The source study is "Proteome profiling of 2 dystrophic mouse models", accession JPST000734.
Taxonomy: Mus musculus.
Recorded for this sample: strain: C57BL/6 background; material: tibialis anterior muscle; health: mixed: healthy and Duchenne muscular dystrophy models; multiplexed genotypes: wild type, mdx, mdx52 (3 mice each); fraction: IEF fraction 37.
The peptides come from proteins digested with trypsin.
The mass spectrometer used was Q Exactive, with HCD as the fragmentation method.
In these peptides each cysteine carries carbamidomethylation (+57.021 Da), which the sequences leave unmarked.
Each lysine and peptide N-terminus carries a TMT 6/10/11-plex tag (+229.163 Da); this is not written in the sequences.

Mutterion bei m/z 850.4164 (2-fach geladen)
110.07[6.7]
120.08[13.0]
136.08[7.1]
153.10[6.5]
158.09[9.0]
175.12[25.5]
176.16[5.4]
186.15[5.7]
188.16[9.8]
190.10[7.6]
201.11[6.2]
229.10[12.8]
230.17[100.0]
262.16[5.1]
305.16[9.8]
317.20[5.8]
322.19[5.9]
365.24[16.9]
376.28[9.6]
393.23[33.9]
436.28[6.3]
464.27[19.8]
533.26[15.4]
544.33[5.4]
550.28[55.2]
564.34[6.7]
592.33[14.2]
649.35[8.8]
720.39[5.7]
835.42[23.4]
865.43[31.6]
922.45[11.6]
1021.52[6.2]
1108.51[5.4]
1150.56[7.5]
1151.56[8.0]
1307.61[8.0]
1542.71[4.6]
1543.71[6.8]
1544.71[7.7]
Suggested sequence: YAQGADSVEPMFR, fairly high
Theoretical neutral mass: 1698.8238 Da
Error: -3.3 ppm
Matched intensity: 85%
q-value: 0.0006
Annotated peaks: {"230.17": "intact tag", "550.28": "y4+", "393.23": "b1+", "865.43": "y7+", "175.12": "y1+", "835.42": "b6+", "464.27": "b2+", "365.24": "a1+", "533.26": "y4-NH3+", "592.33": "b3+", "120.08": "imm F", "229.10": "internal-PM", "922.45": "b7+", "305.16": "y2-NH3+", "158.09": "y1-NH3+", "649.35": "b4+", "1307.61": "y12+", "1151.56": "b9+ iso1", "1150.56": "b9+", "136.08": "imm Y", "564.34": "a3+", "436.28": "a2+", "201.11": "internal-PM-CO", "1021.52": "b8+", "322.19": "y2+", "720.39": "b5+", "1108.51": "y10+"}